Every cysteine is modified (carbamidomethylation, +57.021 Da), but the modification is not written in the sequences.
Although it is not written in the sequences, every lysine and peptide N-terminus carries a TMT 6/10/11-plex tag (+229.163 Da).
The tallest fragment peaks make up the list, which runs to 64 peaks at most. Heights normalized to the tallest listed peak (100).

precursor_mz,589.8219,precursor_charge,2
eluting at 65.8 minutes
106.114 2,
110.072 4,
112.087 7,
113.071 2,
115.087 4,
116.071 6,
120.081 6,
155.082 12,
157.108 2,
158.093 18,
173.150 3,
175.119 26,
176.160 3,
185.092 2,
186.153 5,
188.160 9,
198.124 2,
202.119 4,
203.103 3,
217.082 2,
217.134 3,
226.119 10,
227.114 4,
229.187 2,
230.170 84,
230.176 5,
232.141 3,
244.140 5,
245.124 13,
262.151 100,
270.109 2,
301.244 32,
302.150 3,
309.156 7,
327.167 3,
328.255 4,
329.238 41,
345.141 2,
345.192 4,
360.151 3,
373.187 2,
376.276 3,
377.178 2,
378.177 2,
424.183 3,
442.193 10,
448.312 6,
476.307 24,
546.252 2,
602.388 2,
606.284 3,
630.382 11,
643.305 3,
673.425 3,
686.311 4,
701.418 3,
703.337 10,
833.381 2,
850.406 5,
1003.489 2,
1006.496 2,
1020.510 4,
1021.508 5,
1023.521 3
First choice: VFPGATDSR
Confidence: firm
Modifications: only the fixed ones | Elemental formula: C49[13C]4H84N13[15N]O16 | Error: -0.2 ppm | Backbone bonds with an ion: 8 of 8 | Observed mass: 1177.629 Da
Explained peaks: 262.151 is y2, 230.170 is cleaved tag, 329.238 is b1, 301.244 is a1, 175.119 is y1, 476.307 is b2, 158.093 is y1-NH3, 245.124 is y2-NH3, 155.082 is internal PG, 630.382 is b4, 703.337 is y7, 226.119 is internal PGA, 442.193 is internal PGATD, 112.087 is imm(R-NH3), 120.081 is imm(F), 448.312 is a2, 850.406 is y8, 244.140 is y2-H2O, 686.311 is y7-NH3, 701.418 is b5, 302.150 is internal FPG, 360.151 is y3-NH3, 673.425 is a5, 327.167 is internal PGAT, 606.284 is y6, 217.082 is internal TD, 373.187 is internal FPGA, 833.381 is y8-NH3, 377.178 is y3, 345.141 is internal GATD, 602.388 is a4, 157.108 is y1-H2O

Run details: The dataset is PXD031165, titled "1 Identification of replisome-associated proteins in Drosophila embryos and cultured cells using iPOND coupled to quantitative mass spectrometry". Species of origin: Drosophila melanogaster. Cleaved with trypsin. Tandem mass spectra were obtained by HCD.